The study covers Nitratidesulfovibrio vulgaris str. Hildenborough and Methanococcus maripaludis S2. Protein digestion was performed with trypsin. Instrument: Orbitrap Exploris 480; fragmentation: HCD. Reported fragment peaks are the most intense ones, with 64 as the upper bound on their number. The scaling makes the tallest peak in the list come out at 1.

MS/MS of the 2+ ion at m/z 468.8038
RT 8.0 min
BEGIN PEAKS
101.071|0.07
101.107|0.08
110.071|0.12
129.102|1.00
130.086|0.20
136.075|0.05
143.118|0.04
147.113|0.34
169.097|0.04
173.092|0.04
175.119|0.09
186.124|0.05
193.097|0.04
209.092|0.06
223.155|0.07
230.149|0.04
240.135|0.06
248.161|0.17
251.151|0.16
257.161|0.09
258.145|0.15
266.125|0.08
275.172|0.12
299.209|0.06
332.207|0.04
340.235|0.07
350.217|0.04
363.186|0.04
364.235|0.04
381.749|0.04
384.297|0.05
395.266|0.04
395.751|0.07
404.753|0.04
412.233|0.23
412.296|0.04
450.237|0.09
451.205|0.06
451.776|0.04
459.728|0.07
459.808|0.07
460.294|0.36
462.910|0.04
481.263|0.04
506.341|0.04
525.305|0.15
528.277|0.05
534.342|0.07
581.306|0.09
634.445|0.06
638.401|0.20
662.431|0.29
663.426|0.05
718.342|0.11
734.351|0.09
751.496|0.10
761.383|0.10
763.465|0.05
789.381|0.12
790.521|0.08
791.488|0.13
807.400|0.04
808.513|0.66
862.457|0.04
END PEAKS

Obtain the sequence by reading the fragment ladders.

The precursor, m/z 468.8038 with charge state 2+, has neutral mass 935.593 Da.

For the y series, read from the C-terminus and start from water plus a proton (19.018):
y1 147.113: +128.095 = K
y2 275.172: +128.059 = Q
y3 412.233: +137.061 = H
y4 525.305: +113.072 = L/I
y5 638.401: +113.096 = L/I
y6 751.496: +113.095 = L/I
y7 808.513: +57.017 = G
What remains between the final y ion and the whole peptide (MH+)? 128.09 = K

Reading from the N-terminal end, the b series starts at a proton (1.007):
b2 186.124: +185.117 = possibly G + K
b3 299.209: +113.085 = L/I
b4 412.296: +113.087 = L/I
b6 662.431: +250.135 = possibly H + L/I
How far from the last b ion to MH+ minus water? 256.16 = possibly K + Q

Match: KGILLHQK, calculated mass 935.592 Da. The mass differences alone cannot distinguish L from I.

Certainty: secure, 99%
Fragment assignments:
- y1-H2O, 129.102
- y7, 808.513
- precursor-NH3 2+, 460.294
- y1, 147.113
- b6, 662.431
- y3, 412.233
- y1-NH3, 130.086
- y5, 638.401
- internal-LH, 251.151
- y4, 525.305
- y2-NH3, 258.145
- y7-NH3, 791.488
- imm(H), 110.071
- y2, 275.172
- y6, 751.496
- y2-H2O, 257.161
- a1, 101.107
- internal-HQ, 266.125
- internal-LH-CO, 223.155
- b7 2+, 395.751
- imm(Q), 101.071
- a6, 634.445
- b3, 299.209
- a4, 384.297
- b2, 186.124
- b2-NH3, 169.097
- b4, 412.296
- y7 2+, 404.753
- internal-LLH, 364.235
- b4-NH3, 395.266